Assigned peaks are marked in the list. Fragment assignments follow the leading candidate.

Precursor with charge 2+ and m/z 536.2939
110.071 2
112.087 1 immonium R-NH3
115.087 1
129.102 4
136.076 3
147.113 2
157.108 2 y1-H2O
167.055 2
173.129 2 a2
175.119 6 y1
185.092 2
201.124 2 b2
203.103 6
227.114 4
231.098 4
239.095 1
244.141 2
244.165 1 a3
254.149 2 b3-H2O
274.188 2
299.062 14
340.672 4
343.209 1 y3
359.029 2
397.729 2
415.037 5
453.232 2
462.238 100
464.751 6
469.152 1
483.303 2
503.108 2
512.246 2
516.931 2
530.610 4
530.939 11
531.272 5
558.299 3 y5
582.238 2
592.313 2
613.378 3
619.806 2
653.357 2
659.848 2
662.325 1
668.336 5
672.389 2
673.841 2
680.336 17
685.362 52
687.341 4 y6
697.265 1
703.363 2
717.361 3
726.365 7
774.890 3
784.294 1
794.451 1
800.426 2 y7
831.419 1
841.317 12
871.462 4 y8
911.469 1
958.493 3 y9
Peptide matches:
1. ISALESQPAR | 90%
Modifications: none | Elemental formula: C45H78N14O16 | Monoisotopic mass: 1070.5720 Da | Intensity explained: 10% | Bonds covered: 7 of 9 | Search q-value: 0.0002 | From protein: Protein PRRC2C (Prrc2c, Q3TLH4) | Position in protein: 887-896 | Protein's organism: Mus musculus | Measured neutral mass: 1070.573 Da | Stretches of unproven order: S6-Q7, P8-A9
Looks chimeric with: RNVLSDSRPASYSR, charge 3, m/z 536.61; its peaks: b4 at 483.303 | y4 at 512.246 | y6 at 680.336 | b6 at 685.362

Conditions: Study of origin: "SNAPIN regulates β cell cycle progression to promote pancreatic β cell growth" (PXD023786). Sample organism: Mus musculus. Recorded for this sample: strain: Min6; material: pancreatic beta cell line cells; treatment: anti-Flag pull-down; extract: Flag immunoprecipitation eluate. Protein cleavage by trypsin. Measured on Orbitrap Fusion Lumos (HCD).